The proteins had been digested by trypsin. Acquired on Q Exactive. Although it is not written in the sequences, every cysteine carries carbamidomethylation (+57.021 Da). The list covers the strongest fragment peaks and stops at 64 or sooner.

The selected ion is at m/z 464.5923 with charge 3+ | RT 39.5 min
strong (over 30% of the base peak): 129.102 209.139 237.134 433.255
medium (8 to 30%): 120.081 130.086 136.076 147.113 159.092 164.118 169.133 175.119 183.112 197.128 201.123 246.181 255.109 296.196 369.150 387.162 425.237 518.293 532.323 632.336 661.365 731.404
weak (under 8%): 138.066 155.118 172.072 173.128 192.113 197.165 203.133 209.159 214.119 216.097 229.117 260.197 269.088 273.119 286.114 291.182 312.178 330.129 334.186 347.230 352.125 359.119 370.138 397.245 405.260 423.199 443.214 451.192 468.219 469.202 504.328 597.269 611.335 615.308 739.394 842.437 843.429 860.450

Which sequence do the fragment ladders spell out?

The neutral mass calculated from the precursor m/z 464.5923 and charge 3+ is 1390.755 Da.

Beginning at water plus a proton (19.018), read the y ions from the C-terminus:
y1 147.113: +128.095 = K
y2 246.181: +99.068 = V
y3 347.230: +101.049 = T
y5 518.293: +171.063 = a gap consistent with G + N
y6 632.336: +114.043 = N
y7 731.404: +99.068 = V
y8 860.450: +129.046 = E
From the last y ion up to MH+: 531.31 = an open gap

Start at 1.007 (a proton) and follow the b series from the N-terminus:
b2 237.134: +236.127 = a gap consistent with H + V
b3 334.186: +97.052 = P
b4 433.255: +99.069 = V
b5 532.323: +99.068 = V
b6 661.365: +129.042 = E

Together the steps give [236.127 Da]PVVEVN[171.063 Da]TVK, with each open stretch written as its mass.

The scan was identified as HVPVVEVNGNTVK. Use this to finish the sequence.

HV weighs 236.127, for the gap of 236.127.
GN weighs 171.064, for the gap of 171.063.
The peptide's calculated mass is 1390.757 Da.

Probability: 0.99
Peak identities: y1-H2O = 129.10, y1-NH3 = 130.09, y1 = 147.11, VP-CO internal = 169.13, NG internal = 172.07, TV-CO internal = 173.13, TV-H2O internal = 183.11, VP internal = 197.13, TV internal = 201.12, a2 = 209.14, VN internal = 214.12, NT internal = 216.10, VE internal = 229.12, b2 = 237.13, y2 = 246.18, GNT-H2O internal = 255.11, GNT internal = 273.12, NGN internal = 286.11, VPV internal = 296.20, b3 = 334.19, y3 = 347.23, NGNT internal = 387.16, a4 = 405.26, PVVE internal = 425.24, b4 = 433.26, a5 = 504.33, y5 = 518.29, b5 = 532.32, y6-NH3 = 615.31, y6 = 632.34, b6 = 661.37, y7 = 731.40, y8-H2O = 842.44, y8 = 860.45